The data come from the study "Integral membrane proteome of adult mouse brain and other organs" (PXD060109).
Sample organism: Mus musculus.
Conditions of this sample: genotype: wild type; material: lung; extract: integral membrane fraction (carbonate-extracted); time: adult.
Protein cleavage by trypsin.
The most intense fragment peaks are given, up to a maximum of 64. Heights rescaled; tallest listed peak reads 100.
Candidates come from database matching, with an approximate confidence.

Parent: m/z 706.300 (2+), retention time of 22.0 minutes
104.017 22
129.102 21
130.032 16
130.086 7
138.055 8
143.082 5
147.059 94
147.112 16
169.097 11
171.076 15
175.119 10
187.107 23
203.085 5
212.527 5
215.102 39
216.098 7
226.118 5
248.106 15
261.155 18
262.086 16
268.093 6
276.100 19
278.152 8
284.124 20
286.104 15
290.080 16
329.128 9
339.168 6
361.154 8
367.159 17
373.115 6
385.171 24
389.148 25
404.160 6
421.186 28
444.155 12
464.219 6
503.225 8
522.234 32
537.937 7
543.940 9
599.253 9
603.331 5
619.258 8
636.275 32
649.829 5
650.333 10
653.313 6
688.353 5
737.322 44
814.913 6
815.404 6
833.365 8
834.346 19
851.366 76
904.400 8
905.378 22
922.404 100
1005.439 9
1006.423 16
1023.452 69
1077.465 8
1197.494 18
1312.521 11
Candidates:
  VDC[Propionamide]TANTNTC[Carbamidomethyl]NK	0.90
PTMs: propionamide on C3 and carbamidomethylation on C10
Molecular formula: C53H90N18O23S2
Bond coverage: 11 of 11
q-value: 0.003
Source protein: Protein disulfide-isomerase A3 (Pdia3, P27773)
Location: 83-94
Fragment ions:
  129.10 y1-H2O
  130.09 y1-NH3
  147.11 y1
  187.11 a2
  215.10 b2
  216.10 internal NT
  248.11 internal C[Propionamide]T-CO
  261.16 y2
  262.09 internal TC[Carbamidomethyl]
  276.10 internal C[Propionamide]T
  290.08 internal DC[Propionamide]
  361.15 a3
  389.15 b3
  404.16 y3-NH3
  421.19 y3
  503.23 y9-H2O^2+
  522.23 y4
  599.25 y10^2+
  636.28 y5
  737.32 y6
  834.35 y7-NH3
  851.37 y7
  904.40 y8-H2O
  905.38 y8-NH3
  922.40 y8
  1005.44 y9-H2O
  1006.42 y9-NH3
  1023.45 y9
  1197.49 y10
  1312.52 y11